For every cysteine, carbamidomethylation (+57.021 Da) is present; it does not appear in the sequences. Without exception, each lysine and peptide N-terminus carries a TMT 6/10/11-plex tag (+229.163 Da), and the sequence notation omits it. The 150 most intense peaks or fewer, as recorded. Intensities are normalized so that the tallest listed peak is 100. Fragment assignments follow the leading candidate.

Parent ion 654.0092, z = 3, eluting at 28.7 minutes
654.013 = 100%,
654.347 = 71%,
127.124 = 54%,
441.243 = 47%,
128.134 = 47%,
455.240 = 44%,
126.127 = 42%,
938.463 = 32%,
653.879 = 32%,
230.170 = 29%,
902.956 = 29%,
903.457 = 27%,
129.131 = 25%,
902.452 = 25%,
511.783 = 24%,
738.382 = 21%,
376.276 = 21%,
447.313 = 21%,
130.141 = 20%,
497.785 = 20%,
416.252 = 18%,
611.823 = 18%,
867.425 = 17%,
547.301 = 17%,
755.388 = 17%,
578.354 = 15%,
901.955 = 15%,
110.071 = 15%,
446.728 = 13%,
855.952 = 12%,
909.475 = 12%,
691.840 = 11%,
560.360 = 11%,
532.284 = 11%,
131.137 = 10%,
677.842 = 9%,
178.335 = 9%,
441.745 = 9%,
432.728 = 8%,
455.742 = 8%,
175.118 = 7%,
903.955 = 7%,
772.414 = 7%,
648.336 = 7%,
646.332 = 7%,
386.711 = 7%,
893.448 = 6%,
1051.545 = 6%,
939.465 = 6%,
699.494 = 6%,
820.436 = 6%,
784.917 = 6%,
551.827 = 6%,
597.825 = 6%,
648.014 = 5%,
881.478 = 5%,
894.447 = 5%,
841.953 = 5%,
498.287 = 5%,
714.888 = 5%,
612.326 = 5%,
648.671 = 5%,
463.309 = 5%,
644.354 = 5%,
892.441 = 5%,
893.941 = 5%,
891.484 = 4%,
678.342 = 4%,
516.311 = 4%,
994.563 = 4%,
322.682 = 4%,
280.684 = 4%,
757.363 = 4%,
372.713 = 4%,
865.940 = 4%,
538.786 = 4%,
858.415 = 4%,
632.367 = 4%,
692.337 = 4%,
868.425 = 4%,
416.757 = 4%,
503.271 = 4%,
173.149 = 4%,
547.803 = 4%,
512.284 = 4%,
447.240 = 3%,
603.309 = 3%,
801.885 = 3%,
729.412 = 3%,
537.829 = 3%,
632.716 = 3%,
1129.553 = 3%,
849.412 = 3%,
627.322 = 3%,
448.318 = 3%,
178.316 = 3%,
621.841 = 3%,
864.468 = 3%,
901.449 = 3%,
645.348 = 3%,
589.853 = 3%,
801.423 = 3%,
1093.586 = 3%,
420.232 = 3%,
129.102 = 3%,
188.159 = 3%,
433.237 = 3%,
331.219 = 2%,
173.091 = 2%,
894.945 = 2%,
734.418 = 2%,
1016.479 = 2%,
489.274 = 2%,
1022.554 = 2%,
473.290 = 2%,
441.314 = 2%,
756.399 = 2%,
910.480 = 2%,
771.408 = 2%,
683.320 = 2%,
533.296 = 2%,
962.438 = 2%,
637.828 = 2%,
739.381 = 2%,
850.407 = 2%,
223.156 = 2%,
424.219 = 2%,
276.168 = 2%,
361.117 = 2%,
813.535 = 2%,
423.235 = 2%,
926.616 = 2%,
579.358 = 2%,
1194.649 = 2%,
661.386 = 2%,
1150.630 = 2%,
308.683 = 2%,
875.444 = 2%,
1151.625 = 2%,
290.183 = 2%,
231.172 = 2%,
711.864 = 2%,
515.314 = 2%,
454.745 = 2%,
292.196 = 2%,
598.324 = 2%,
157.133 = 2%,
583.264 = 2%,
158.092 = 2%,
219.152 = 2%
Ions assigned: y1 (376.276) | y2 (447.313) | y3 (578.354) | y4 (738.382) | y5 (867.425) | y6 (938.463) | y7 (1051.545) | b2 (515.314) | b3 (644.354) | b3²⁺ (322.682) | b4 (772.414) | b4²⁺ (386.711) | b5 (909.475) | b5²⁺ (455.240) | b6 (1022.554) | b6²⁺ (511.783) | b7 (1093.586) | b7²⁺ (547.301) | b8²⁺ (611.823) | b9²⁺ (691.840) | b10²⁺ (757.363) | y5-H2O (849.412) | b4-NH3 (755.388) | b5-NH3 (892.441) | b5-NH3²⁺ (446.728) | b6-NH3²⁺ (503.271) | b7-NH3²⁺ (538.786) | b8-NH3²⁺ (603.309) | b9-NH3²⁺ (683.320) | a1 (331.219) | a5 (881.478) | a6 (994.563) | prec-NH3³⁺ (648.336) | prec³⁺ (654.013) | int AEC (361.117) | immonium H (110.071) | whole tag (230.170) | reporter ion (126.127) | reporter ion (127.124) | reporter ion (128.134) | reporter ion (129.131) | reporter ion (130.141) | reporter ion (131.137) | whole tag+i (231.172) | y2+i (448.318) | b5²⁺+i (455.742) | b6²⁺+i (512.284) | b7²⁺+i (547.803) | y3+i (579.358) | b8²⁺+i (612.326) | prec-NH3³⁺+i (648.671) | prec³⁺+i (654.347) | b9²⁺+i (692.337) | y4+i (739.381) | y5+i (868.425) | b5+i (910.480) | y6+i (939.465)
Possible identities: {"EREQHIAECMAK": "98%"}
Calculated monoisotopic mass: 1959.0072 Da | Explained intensity: 61% | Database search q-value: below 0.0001 | Protein match: Large ribosomal subunit protein mL64 (GADD45GIP1, Q8TAE8) | Protein's organism: Homo sapiens | Order taken from the database: E1-R2

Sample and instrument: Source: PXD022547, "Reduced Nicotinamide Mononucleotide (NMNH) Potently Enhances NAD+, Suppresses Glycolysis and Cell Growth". The sample comes from Homo sapiens. The protease used was trypsin. Note that the data were acquired on Orbitrap Fusion Lumos with HCD fragmentation.